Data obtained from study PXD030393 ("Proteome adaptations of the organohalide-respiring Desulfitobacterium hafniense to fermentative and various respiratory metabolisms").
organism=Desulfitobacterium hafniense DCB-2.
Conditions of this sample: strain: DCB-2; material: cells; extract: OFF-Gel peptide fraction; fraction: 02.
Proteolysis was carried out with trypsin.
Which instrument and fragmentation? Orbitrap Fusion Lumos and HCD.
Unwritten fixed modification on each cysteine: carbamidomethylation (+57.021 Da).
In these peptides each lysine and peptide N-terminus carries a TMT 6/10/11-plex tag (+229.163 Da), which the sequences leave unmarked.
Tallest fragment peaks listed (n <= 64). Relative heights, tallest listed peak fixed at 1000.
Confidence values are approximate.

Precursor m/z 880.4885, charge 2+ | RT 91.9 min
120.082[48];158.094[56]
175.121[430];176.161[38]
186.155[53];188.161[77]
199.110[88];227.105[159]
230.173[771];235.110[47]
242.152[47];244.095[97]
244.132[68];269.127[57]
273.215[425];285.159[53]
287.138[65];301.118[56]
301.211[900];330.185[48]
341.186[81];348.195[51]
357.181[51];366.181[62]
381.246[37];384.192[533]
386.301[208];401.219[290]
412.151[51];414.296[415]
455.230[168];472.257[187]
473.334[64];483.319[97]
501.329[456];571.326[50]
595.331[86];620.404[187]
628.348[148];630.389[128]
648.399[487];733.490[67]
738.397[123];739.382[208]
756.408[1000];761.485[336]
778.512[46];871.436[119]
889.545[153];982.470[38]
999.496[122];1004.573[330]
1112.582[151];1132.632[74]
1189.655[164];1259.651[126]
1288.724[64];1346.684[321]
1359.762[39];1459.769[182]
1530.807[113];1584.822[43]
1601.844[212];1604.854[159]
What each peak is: imm. F at 120.082; y1-NH3 at 158.094; y1 at 175.121; int PE-CO at 199.110; int PE at 227.105; whole tag at 230.173; int SF at 235.110; int LQ at 242.152; int QD at 244.095; a1 at 273.215; int QGV at 285.159; y2-NH3 at 287.138; int DQG at 301.118; b1 at 301.211; int ISF-H2O at 330.185; int ISF at 348.195; int LQD at 357.181; y3-NH3 at 384.192; a2 at 386.301; y3 at 401.219; b2 at 414.296; y4-NH3 at 455.230; y4 at 472.257; a3 at 473.334; b3-H2O at 483.319; b3 at 501.329; y5 at 571.326; a4 at 620.404; y6 at 628.348; b4-H2O at 630.389; b4 at 648.399; a5 at 733.490; y7-H2O at 738.397; y7-NH3 at 739.382; y7 at 756.408; b5 at 761.485; y8 at 871.436; b6 at 889.545; y9-NH3 at 982.470; y9 at 999.496; b7 at 1004.573; y10 at 1112.582; b8 at 1132.632; b9 at 1189.655; y11 at 1259.651; b10 at 1288.724; y12 at 1346.684; b11 at 1359.762; y13 at 1459.769
Proposed peptide: AISFLQDQGVAPER
Reliability: 99%
Other possibilities: -
Molecular formula: C75[13C]4H127N20[15N]O24
Monoisotopic mass: 1758.9467 Da
Share of listed intensity explained: 90%
Bond coverage: 12 of 13
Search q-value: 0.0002
Source protein: Rhodanese domain protein (Dhaf_3866, B8FS94)
Neutral mass: 1758.962 Da
Order not shown by the fragments: P12-E13